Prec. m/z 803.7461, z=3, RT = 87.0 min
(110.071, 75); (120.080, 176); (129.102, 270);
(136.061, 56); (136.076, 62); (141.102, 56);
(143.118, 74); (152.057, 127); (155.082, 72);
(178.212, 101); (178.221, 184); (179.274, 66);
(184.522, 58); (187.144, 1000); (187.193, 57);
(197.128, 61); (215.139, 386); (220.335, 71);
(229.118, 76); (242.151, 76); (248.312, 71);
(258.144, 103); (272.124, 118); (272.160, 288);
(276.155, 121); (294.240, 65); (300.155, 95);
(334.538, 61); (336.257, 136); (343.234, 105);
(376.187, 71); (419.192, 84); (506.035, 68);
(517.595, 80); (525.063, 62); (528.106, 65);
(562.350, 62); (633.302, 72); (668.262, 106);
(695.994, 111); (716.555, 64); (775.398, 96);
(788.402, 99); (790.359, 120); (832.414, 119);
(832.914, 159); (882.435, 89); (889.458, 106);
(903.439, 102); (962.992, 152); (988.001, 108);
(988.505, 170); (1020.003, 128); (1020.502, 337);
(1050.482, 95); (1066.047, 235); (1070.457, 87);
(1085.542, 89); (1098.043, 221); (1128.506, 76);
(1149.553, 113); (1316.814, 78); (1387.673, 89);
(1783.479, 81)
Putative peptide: TLGVDFIDVATKVM[Oxidation]IGENVDEK
Estimated probability: 0.90
Other possibilities: n/a
Modifications: oxidation on M14 | Monoisotopic mass: 2408.2145 Da | Share of listed intensity explained: 55% | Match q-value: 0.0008 | Stretches of unproven order: T1-L2, D5-I7, D8-K12, G16-D20, E21-K22
Peak identities:
(110.071, 75) [unknown]; (120.080, 176) [Imm-F]; (129.102, 270) [y1-H2O];
(136.061, 56) [unknown]; (136.076, 62) [unknown]; (141.102, 56) [unknown];
(143.118, 74) [unknown]; (152.057, 127) [unknown]; (155.082, 72) [unknown];
(178.212, 101) [unknown]; (178.221, 184) [unknown]; (179.274, 66) [unknown];
(184.522, 58) [unknown]; (187.144, 1000) [a2]; (187.193, 57) [unknown];
(197.128, 61) [b2-H2O]; (215.139, 386) [b2]; (220.335, 71) [unknown];
(229.118, 76) [unknown]; (242.151, 76) [unknown]; (248.312, 71) [unknown];
(258.144, 103) [y2-H2O]; (272.124, 118) [int. GVD]; (272.160, 288) [b3];
(276.155, 121) [y2]; (294.240, 65) [unknown]; (300.155, 95) [int. IGE];
(334.538, 61) [unknown]; (336.257, 136) [unknown]; (343.234, 105) [unknown];
(376.187, 71) [int. DFI]; (419.192, 84) [int. GVDF]; (506.035, 68) [unknown];
(517.595, 80) [unknown]; (525.063, 62) [unknown]; (528.106, 65) [unknown];
(562.350, 62) [unknown]; (633.302, 72) [unknown]; (668.262, 106) [unknown];
(695.994, 111) [unknown]; (716.555, 64) [unknown]; (775.398, 96) [unknown];
(788.402, 99) [unknown]; (790.359, 120) [y7]; (832.414, 119) [y15++];
(832.914, 159) [y15++ 13C]; (882.435, 89) [unknown]; (889.458, 106) [unknown];
(903.439, 102) [y8]; (962.992, 152) [unknown]; (988.001, 108) [y18-CH4SO++];
(988.505, 170) [y18-CH4SO++ 13C]; (1020.003, 128) [y18++]; (1020.502, 337) [unknown];
(1050.482, 95) [y9]; (1066.047, 235) [y20-CH4SO++]; (1070.457, 87) [unknown];
(1085.542, 89) [y10-CH4SO]; (1098.043, 221) [y20++]; (1128.506, 76) [unknown];
(1149.553, 113) [y10]; (1316.814, 78) [unknown]; (1387.673, 89) [unknown];
(1783.479, 81) [unknown]

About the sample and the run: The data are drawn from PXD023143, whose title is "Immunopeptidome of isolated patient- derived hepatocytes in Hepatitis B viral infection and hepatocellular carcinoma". Sample origin: Homo sapiens. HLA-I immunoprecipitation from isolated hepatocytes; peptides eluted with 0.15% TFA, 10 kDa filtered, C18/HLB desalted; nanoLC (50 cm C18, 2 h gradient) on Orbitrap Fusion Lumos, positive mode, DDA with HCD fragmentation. The sample: extract: HLA-I bound peptides (immunoprecipitation). The analysis was done without digesting the sample with a protease. Run on Orbitrap Fusion Lumos, fragmented with HCD.